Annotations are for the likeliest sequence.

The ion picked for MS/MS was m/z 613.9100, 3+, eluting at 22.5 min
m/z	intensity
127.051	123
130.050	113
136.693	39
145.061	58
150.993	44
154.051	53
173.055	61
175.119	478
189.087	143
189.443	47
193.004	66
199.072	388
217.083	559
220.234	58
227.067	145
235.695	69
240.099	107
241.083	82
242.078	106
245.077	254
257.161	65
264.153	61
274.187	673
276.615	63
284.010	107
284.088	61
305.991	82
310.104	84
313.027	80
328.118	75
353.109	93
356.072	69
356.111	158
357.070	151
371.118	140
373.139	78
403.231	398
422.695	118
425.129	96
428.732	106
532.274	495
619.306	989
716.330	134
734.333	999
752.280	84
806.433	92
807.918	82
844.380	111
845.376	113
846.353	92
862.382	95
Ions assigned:
734.333	y6
619.306	y5
274.187	y2
217.083	int. SE
532.274	y4
175.119	y1
403.231	y3
199.072	int. SE-H2O
245.077	int. ED
227.067	int. ED-H2O
189.087	int. SE-CO
371.118	b4-H2O
422.695	y7-H2O++
845.376	y7-H2O iso1
844.380	y7-H2O
242.078	b3-H2O
373.139	int. DEQ
257.161	y2-NH3
173.055	b2
145.061	a2
Candidate peptides: {"GDSESEEDEQDSEEVR": "90%"}
Modifications: none
Elemental formula: C69H106N20O39
Calculated monoisotopic mass: 1838.6926 Da
Bond coverage: 7 of 15
Residues the ladder does not order: G1-D2, S3-Q10

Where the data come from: The sample derives from Homo sapiens. The enzyme used for digestion was trypsin. Fragmentation mode: HCD.